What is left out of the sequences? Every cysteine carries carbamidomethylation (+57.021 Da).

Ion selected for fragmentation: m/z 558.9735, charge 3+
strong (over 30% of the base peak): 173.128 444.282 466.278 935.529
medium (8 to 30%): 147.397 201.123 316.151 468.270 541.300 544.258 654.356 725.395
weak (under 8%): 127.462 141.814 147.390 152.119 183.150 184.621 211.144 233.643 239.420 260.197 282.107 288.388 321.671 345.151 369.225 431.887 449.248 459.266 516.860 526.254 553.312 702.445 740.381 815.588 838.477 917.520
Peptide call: SLDLDPVPLATSPPPR (99%)
Mods: none | Elemental formula: C75H123N19O24 | Monoisotopic mass: 1673.8988 Da | Precursor mass error: -0.1 ppm | Bond coverage: 10 of 15 | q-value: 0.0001
Assignments:
a2 173.13
int(PL-CO) 183.15
b2 201.12
int(PL) 211.14
y4++ 233.64
b3 316.15
y3 369.23
y4-NH3 449.25
y9-H2O++ 459.27
y4 466.28
y9++ 468.27
b5-H2O 526.25
b5 544.26
y5 553.31
y6 654.36
y7 725.40
b7 740.38
y8 838.48
y9-H2O 917.52
y9 935.53

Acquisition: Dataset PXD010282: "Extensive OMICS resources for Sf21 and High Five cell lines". Organisms in this study: Spodoptera frugiperda and Trichoplusia ni. Recorded for this sample: strain: High Five; material: cells; extract: tryptic peptides, high pH reversed-phase prefractionated; method: MaxQuant Andromeda peak list, HCD FTMS. enzyme=trypsin. The peak lists were processed by MaxQuant, which moves fragments of known charge to their 1+ m/z.